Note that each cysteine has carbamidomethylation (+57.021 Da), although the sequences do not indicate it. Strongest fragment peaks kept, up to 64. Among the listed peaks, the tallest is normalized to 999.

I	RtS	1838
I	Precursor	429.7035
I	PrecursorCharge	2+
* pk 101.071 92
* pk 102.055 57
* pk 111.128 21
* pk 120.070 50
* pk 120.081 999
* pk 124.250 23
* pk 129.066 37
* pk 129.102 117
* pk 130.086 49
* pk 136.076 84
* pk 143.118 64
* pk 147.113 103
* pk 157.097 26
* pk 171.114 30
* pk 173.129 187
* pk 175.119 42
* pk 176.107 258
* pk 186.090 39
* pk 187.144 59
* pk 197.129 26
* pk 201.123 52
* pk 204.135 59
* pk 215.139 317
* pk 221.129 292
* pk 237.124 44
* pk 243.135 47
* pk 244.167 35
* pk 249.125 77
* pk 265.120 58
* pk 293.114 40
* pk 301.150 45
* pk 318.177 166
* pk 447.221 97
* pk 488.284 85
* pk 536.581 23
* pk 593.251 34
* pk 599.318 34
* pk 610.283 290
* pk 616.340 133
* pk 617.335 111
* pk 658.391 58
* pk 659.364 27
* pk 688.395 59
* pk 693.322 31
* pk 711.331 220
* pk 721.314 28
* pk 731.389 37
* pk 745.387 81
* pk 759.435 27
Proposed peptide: FTYENGK (prob. 99%)
PTMs: none
Formula: C39H55N9O13
Monoisotopic mass: 857.3919 Da
Mass error: +0.6 ppm
Intensity explained: 58%
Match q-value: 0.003
Species: Ramazzottius varieornatus
Order not fixed by the main ion series: none
Fragment assignments:
102.055	imm. E
120.081	imm. F
129.102	y1-18
130.086	y1-17
136.076	imm. Y
147.113	y1
204.135	y2
221.129	a2
237.124	internal TY-28
249.125	b2
265.120	internal TY
293.114	internal YE
301.150	y3-17
318.177	y3
447.221	y4
593.251	y5-17
610.283	y5
693.322	y6-18
711.331	y6

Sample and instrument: The study's record names Ramazzottius varieornatus and Hypsibius exemplaris. The sample was digested using trypsin. Spectra were recorded on Orbitrap Exploris 480 using HCD fragmentation.